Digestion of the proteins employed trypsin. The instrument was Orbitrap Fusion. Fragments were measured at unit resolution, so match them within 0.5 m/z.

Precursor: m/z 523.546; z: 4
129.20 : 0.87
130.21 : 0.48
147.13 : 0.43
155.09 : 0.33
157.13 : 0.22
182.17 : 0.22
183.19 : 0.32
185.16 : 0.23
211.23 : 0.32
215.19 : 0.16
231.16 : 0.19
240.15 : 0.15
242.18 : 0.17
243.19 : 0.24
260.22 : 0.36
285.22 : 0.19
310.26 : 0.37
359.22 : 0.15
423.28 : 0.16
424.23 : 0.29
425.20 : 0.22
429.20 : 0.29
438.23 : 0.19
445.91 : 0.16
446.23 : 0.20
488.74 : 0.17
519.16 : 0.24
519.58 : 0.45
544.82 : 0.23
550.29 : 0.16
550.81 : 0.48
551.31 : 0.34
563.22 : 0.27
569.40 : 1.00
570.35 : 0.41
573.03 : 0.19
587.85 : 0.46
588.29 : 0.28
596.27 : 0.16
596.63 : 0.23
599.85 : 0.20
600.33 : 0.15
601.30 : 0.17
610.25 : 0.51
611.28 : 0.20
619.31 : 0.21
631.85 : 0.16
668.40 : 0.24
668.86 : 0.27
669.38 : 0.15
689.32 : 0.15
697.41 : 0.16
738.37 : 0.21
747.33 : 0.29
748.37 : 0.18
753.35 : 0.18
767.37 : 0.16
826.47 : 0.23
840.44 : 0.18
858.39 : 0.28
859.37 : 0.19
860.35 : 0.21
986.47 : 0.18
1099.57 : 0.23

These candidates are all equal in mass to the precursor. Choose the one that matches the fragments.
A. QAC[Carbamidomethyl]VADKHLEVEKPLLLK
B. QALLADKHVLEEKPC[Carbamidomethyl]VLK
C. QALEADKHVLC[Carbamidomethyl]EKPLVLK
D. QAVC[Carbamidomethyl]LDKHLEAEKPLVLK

Option C, QALEADKHVLC[Carbamidomethyl]EKPLVLK.

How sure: 99%
Fragment annotation: 129.20 = y1-H2O, 147.13 = y1, 182.17 = b2-H2O, 183.19 = b2-NH3, 242.18 = y2-H2O, 243.19 = y2-NH3, 260.22 = y2, 285.22 = a3 or y5++, 359.22 = y3, 424.23 = b4-H2O, 446.23 = y11+++, 519.16 = p-H2O++++, 550.29 = y9++, 551.31 = y5-H2O, 569.40 = y5, 570.35 = y5 isotope, 599.85 = y10++, 610.25 = b6-H2O, 611.28 = b6-H2O isotope, 668.86 = y11++, 697.41 = y6, 738.37 = b7-H2O, 826.47 = y7, 986.47 = y8, 1099.57 = y9